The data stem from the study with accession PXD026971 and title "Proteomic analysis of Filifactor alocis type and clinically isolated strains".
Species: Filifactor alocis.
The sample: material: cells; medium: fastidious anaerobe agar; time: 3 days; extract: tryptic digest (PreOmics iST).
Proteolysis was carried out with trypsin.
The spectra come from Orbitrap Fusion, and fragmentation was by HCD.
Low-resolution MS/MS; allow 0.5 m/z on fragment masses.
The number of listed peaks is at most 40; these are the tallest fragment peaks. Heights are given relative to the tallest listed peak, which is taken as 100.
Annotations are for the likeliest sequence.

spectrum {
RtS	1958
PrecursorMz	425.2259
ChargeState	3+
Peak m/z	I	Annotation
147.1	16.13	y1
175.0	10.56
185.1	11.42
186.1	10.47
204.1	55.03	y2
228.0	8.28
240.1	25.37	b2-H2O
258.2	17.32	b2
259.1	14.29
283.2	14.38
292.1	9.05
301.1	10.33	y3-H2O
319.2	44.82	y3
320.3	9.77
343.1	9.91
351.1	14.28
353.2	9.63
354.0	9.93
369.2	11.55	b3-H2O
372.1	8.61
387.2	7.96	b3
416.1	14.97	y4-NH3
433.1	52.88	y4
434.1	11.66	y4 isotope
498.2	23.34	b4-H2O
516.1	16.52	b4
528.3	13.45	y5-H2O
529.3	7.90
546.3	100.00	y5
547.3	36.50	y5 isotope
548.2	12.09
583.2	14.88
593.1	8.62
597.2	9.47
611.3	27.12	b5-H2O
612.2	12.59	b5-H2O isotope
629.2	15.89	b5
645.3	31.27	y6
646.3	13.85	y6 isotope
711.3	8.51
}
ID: EKEEIVLNDGK
Estimated confidence: confident, 99%
Mods: none
Molecular formula: C54H92N14O21
Error: -0.2 ppm
Matched intensity: 73%
Source protein: Copper amine oxidase domain protein (HMPREF0389_01546, D6GTV7)
Protein's organism: Filifactor alocis
Neutral mass: 1272.656 Da